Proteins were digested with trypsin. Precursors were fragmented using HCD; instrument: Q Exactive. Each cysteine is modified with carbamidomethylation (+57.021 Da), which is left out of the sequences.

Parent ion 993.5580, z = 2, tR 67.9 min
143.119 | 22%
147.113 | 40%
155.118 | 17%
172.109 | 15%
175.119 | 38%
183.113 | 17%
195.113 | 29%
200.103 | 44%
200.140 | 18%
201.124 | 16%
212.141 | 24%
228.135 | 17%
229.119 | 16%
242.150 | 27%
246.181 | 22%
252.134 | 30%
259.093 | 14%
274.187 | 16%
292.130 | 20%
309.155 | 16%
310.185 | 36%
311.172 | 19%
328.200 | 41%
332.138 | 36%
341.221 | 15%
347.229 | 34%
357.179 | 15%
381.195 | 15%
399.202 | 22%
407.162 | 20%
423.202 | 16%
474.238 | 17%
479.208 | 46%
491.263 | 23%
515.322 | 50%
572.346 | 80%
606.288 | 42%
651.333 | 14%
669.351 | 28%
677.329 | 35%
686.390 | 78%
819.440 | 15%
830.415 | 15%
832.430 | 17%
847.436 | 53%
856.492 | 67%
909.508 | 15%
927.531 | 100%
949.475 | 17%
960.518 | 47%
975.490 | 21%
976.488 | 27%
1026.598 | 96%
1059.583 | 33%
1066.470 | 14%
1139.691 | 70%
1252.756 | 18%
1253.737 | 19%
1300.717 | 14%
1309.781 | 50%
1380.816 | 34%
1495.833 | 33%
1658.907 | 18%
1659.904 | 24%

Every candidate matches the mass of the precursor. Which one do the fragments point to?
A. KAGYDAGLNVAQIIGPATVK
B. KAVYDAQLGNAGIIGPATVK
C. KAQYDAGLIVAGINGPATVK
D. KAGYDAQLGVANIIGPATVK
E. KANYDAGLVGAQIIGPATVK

Answer: C
The matched b and y ions number 9 for A, 7 for B, 24 for C, 12 for D and 7 for E.

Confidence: 99%
Fragment annotation:
| m/z | ion |
|---|---|
| 147.113 | y1 |
| 172.109 | internal AQ-CO |
| 183.113 | b2-NH3 |
| 200.103 | internal AQ |
| 200.140 | b2 |
| 201.124 | internal TV |
| 228.135 | internal IN |
| 242.150 | internal AGL |
| 246.181 | y2 |
| 292.130 | internal QY |
| 310.185 | b3-H2O |
| 311.172 | b3-NH3 |
| 328.200 | b3 |
| 341.221 | internal IVAG |
| 347.229 | y3 |
| 357.179 | internal DAGL |
| 474.238 | b4-NH3 |
| 491.263 | b4 |
| 515.322 | y5 |
| 572.346 | y6 |
| 606.288 | b5 |
| 669.351 | y7-NH3 |
| 677.329 | b6 |
| 686.390 | y7 |
| 819.440 | a8 |
| 830.415 | b8-NH3 |
| 847.436 | b8 |
| 856.492 | y9 |
| 909.508 | y10-H2O |
| 927.531 | y10 |
| 960.518 | b9 |
| 1026.598 | y11 |
| 1059.583 | b10 |
| 1139.691 | y12 |
| 1252.756 | y13 |
| 1300.717 | b13 |
| 1309.781 | y14 |
| 1380.816 | y15 |
| 1495.833 | y16 |
| 1658.907 | y17 |
| 1659.904 | y17 isotope |